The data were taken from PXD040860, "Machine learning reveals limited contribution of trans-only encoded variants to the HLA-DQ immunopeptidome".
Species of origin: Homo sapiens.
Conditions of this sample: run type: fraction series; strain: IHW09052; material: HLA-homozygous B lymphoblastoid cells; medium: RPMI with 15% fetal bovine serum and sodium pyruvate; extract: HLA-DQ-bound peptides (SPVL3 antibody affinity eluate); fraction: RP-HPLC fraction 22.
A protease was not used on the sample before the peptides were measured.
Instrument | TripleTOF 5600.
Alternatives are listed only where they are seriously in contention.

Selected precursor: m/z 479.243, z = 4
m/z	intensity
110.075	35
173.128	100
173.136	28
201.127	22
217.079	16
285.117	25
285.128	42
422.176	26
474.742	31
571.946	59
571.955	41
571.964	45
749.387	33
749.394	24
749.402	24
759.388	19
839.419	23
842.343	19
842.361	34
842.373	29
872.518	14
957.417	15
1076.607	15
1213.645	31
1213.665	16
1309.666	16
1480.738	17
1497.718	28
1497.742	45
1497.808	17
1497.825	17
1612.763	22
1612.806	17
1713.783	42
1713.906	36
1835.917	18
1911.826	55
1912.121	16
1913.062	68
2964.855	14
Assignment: SITDSTVRVIWAYHHE
Reliability: strong, 90%
Competing matches: none close
PTMs: none
Chemical formula: C86H128N24O26
Calculated mass: 1912.9432 Da
Explained intensity: 36%
Cleavages seen: 7 of 15
Protein's organism: Homo sapiens
Observed mass: 1912.943 Da
Marked peaks: y_2 at 285.117, y_3 at 422.176, y_6 at 842.361, y_10 at 1309.666, y_12 at 1497.742, y_12++ at 749.387, y_13 at 1612.806, y_14+++ at 571.946, b_2 at 201.127, y_12-NH3 at 1480.738, a_2 at 173.128, p-H2O++++ at 474.742